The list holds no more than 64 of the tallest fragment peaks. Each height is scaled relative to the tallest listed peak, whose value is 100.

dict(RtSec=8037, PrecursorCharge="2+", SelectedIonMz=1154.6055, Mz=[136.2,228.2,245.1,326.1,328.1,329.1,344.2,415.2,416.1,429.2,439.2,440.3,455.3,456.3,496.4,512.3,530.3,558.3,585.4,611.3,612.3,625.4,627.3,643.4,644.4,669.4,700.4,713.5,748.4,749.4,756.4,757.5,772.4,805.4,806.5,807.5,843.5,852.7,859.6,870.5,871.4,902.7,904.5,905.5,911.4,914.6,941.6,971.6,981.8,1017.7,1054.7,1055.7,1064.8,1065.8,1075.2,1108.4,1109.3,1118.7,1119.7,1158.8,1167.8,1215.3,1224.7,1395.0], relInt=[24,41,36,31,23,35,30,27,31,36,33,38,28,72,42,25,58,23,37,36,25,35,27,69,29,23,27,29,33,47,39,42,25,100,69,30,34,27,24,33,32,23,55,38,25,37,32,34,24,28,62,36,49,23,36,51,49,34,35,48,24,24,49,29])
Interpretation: DEVADLEAAGIGIIQIDEPALR, 99%
PTMs: none
Precursor error: +0.3 ppm
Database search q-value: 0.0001
Measured neutral mass: 2307.196 Da
Residues whose order the peaks leave open: D1-E2, Q15-I16, P19-R22
Labelled peaks:
- 456.3: y(4)
- 643.4: b(6)
- 1054.7: y(9)
- 530.3: b(5)
- 1224.7: y(11)
- 585.4: y(5)
- 914.6: b(9)
- 245.1: b(2)
- 1055.7: y(9) 13C
- 625.4: b(6)-H2O
- 971.6: b(10)
- 843.5: b(8)
- 941.6: y(8)
- 326.1: b(3)-H2O
- 344.2: b(3)
- 644.4: b(6) 13C
- 1395.0: y(13)
- 415.2: b(4)
- 700.4: y(6)
- 512.3: b(5)-H2O
- 772.4: b(7)
- 1167.8: y(10)
- 669.4: y(12)^2

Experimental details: Peptides were produced with trypsin as the protease. MS instrument: Orbitrap Fusion | fragmentation: HCD. Fragment m/z values are accurate only to about 0.5.